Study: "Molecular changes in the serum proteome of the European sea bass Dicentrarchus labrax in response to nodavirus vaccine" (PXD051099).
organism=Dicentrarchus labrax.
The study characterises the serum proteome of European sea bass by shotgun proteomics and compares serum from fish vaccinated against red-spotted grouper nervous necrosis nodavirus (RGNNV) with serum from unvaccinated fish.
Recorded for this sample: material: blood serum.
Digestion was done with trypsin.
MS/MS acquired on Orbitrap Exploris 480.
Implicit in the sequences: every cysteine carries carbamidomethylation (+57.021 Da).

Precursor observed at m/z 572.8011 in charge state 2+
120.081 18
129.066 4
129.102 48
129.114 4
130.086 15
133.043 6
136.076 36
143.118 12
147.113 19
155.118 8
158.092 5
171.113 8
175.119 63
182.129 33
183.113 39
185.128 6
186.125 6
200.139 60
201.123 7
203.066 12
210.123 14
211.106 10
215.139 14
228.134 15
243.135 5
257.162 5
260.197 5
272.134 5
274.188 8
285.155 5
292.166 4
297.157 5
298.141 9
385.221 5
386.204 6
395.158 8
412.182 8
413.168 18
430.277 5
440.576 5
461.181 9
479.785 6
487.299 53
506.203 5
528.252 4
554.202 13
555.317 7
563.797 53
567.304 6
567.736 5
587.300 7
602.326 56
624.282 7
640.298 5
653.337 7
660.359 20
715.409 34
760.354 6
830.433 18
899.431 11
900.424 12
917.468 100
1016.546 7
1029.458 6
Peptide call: QVSDLDGGVVR (99%)
Precursor mass error: -0.7 ppm
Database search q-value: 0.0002
Protein: Complement component c3b, tandem duplicate 1 (LOC127354096, A0A8C4GSL5)
Position in protein: 318-328
Fragment assignments: {"imm R": 129.11, "y1-NH3": 158.09, "y1": 175.12, "a2": 200.14, "int. SD": 203.07, "b2-H2O": 210.12, "b2-NH3": 211.11, "b2": 228.13, "y2-NH3": 257.16, "y2": 274.19, "b3-H2O": 297.16, "b3-NH3": 298.14, "b4-H2O": 412.18, "b4-NH3": 413.17, "y4": 430.28, "y5": 487.30, "p-H2O^2": 563.80, "y6": 602.33, "b6-H2O": 640.30, "y7": 715.41, "y8": 830.43, "y9": 917.47, "y10": 1016.55}